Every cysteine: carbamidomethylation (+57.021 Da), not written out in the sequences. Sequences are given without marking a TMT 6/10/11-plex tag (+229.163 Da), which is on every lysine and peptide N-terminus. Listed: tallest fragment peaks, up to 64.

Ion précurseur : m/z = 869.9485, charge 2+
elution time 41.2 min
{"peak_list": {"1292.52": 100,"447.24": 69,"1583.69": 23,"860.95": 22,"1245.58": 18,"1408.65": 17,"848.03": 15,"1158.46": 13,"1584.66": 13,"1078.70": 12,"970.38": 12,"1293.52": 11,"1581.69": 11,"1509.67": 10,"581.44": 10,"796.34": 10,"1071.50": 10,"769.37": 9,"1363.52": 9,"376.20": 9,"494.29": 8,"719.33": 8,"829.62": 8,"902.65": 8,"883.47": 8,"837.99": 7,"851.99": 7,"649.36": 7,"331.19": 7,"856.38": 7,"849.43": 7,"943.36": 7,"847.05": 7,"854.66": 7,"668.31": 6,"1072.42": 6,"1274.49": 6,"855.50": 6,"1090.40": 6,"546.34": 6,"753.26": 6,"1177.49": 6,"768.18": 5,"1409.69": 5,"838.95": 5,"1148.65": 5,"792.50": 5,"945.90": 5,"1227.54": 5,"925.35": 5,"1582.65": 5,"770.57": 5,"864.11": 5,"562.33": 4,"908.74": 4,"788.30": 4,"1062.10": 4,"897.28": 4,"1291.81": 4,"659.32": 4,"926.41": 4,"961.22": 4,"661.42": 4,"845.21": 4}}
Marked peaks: b1 (331.19) | y1 (376.20) | y2 (447.24) | b2 (494.29) | y3 (562.33) | b3 (581.44) | y4 (649.36) | b4 (668.31) | b5 (769.37) | b5 isotope (770.57) | y5 (796.34) | b6 (856.38) | p-H2O++ (860.95) | y6 (883.47) | b7-H2O (925.35) | b7 (943.36) | y7 (970.38) | y8 (1071.50) | b8 (1090.40) | y9 (1158.46) | b9 (1177.49) | y10-H2O (1227.54) | y10 (1245.58) | b10-H2O (1274.49) | b10 (1292.52) | b10 isotope (1293.52) | b11 (1363.52) | y11 (1408.65) | y11 isotope (1409.69)
Top hit: TYSSTSSFSDAK
Estimated probability: 0.99
Explained intensity: 63%
Bond coverage: 11 of 11
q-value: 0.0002
Organism: Homo sapiens
Measured neutral mass: 1737.882 Da
Residues the ladder does not order: none

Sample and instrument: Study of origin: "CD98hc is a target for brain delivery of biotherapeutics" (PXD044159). Organism(s): Homo sapiens. Protease used: trypsin. Precursors were fragmented using CID; instrument: Orbitrap Fusion. Fragment masses are of low resolution, good to about 0.5 m/z.